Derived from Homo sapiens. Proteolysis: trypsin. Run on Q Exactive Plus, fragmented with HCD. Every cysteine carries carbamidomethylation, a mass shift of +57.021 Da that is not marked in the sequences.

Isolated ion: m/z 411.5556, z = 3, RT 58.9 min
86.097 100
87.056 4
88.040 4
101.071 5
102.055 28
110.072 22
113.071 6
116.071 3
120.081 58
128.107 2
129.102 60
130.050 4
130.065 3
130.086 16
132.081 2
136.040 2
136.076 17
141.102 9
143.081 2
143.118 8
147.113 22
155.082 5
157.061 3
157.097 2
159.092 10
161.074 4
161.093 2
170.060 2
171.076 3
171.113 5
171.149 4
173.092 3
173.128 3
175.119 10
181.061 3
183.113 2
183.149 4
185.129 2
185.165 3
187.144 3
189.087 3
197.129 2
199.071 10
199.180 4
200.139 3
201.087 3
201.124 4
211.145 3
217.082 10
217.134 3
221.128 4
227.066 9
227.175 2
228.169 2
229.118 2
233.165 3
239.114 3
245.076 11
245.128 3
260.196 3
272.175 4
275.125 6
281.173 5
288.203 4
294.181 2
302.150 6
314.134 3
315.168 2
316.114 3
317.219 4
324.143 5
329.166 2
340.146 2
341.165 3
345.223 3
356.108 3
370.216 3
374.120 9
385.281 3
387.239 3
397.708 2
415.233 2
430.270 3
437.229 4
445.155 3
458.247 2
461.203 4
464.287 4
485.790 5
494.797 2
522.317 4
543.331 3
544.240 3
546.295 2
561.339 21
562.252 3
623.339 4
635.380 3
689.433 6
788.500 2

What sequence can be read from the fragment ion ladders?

The precursor, m/z 411.5556 with charge state 3+, has neutral mass 1231.645 Da.

The y series goes from the C-terminus, and its starting value is water plus a proton (19.018):
y1 147.113: +128.095 = K
y2 260.196: +113.083 = L/I
y3 317.219: +57.023 = G
y4 464.287: +147.068 = F
y5 561.339: +97.052 = P
y6 689.433: +128.094 = K
y7 788.500: +99.067 = V
MH+ minus the last y ion: 444.15 = an unread stretch

b ladder from the N-terminus, baseline proton = 1.007:
b1 130.050: +129.043 = maybe E
b2 245.076: +115.026 = D
b3 374.120: +129.044 = E
b4 445.155: +71.035 = A

These steps get as far as [129.043]DEAVKPFGLK, leaving the gaps open. Each L may be isoleucine.

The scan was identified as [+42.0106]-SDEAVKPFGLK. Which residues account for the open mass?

129.043: [+42.0106]-S, 129.043 by calculation
The whole peptide comes to 1231.645 Da, against 1231.645 measured.

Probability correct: 0.85
What each peak is: 86.097: imm L/I; 129.102: y1-H2O; 120.081: imm F; 102.055: a1; 147.113: y1; 561.339: y5; 130.086: y1-NH3; 245.076: b2; 217.082: a2; 374.120: b3; 227.066: b2-H2O; 143.118: int. AV-CO; 302.150: int. PFG; 689.433: y6; 281.173: y5++; 171.113: int. AV; 485.790: y9-H2O++; 317.219: y3; 130.050: b1; 464.287: y4; 88.040: imm D; 217.134: int. PF-CO; 201.087: int. EA; 345.223: y6++; 445.155: b4; 245.128: int. PF; 316.114: int. DEA; 356.108: b3-H2O; 173.092: int. EA-CO; 260.196: y2; 430.270: y8++; 415.233: int. PFGL; 788.500: y7; 494.797: y9++; 228.169: int. VK